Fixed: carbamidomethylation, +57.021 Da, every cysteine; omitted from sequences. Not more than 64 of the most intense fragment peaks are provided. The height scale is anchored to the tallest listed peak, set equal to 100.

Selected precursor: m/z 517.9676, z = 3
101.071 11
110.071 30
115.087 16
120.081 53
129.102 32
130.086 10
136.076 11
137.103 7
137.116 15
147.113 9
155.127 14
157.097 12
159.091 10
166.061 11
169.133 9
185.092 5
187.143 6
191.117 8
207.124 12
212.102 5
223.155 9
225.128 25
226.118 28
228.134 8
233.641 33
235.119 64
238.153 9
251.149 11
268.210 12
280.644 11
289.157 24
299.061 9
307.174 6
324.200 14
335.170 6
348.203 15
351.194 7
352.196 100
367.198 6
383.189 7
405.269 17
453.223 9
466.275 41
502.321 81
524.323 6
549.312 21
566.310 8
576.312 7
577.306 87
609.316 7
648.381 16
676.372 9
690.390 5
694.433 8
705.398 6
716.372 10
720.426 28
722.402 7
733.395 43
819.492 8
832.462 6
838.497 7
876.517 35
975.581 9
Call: R(+10.01)ANPQVGVAFPHIK(+8.01)
ID confidence: almost certain
Not ruled out: nothing close
Error: +0.6 ppm | Matched intensity: 78% | Cleavages seen: 11 of 13 | Observed mass: 1550.881 Da | Stretches of unproven order: R1-A2, A9-F10
Fragment annotation: {"y1": 155.127, "y2": 268.210, "y3": 405.269, "y4": 502.321, "y6": 720.426, "y7": 819.492, "y8": 876.517, "y9": 975.581, "b2": 238.153, "b3": 352.196, "b4^2": 225.128, "b5": 577.306, "b5^2": 289.157, "b6": 676.372, "b7": 733.395, "b7^2": 367.198, "b8": 832.462, "y1-18": 137.116, "b3-17": 335.170, "b5-17^2": 280.644, "b7-17": 716.372, "a3": 324.200, "a5": 549.312, "a6": 648.381, "a7": 705.398, "int(VG-28)": 129.102, "int(VG)": 157.097, "int(PH-28)": 207.124, "int(NP)": 212.102, "int(HI-28)": 223.155, "int(PQ)": 226.118, "int(QV)": 228.134, "int(PH)": 235.119, "int(HI)": 251.149, "int(PHI)": 348.203, "int(AFPH)": 453.223, "imm(Q)": 101.071, "imm(H)": 110.071, "imm(F)": 120.081}

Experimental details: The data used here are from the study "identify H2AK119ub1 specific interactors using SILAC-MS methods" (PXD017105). The sample was prepared from Homo sapiens. Conditions of this sample: strain: HEK293T; material: nuclear extract pull-down; extract: mononucleosome pull-down, in-gel digest; bait: H2AK119ub1 mononucleosome and unmodified H2A mononucleosome mixed. Protease: trypsin. These are HCD spectra acquired on Q Exactive.